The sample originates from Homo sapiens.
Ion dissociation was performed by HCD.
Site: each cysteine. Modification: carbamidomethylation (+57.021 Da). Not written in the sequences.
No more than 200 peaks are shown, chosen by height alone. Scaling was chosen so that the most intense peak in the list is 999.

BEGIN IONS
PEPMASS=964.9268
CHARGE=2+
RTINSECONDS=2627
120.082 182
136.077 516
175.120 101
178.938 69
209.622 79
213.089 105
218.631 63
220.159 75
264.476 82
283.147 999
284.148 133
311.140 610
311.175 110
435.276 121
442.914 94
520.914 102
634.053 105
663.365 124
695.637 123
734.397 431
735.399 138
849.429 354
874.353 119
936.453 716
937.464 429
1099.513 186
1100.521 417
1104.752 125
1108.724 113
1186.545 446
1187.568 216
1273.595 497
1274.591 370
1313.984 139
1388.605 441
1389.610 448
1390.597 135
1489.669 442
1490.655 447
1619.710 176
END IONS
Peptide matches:
1) YFETDSSYSDANNFIR (0.99)
Modifications: none
Calculated monoisotopic mass: 1927.8224 Da
Precursor mass error: +8.6 ppm
Matched intensity: 73%
Protein's organism: Homo sapiens
Observed mass: 1927.839 Da
Order not fixed by the main ion series: Y1-F2, F14-I15
Peak assignments:
y1	175.120
y3	435.276
y5	663.365
y6	734.397
y7	849.429
y8	936.453
y9	1099.513
y10	1186.545
y11	1273.595
y12	1388.605
y13	1489.669
b2	311.140
a2	283.147
immonium F	120.082
immonium Y	136.077
a2 13C	284.148
y6 13C	735.399
y8 13C	937.464
y11 13C	1274.591
y12 13C	1389.610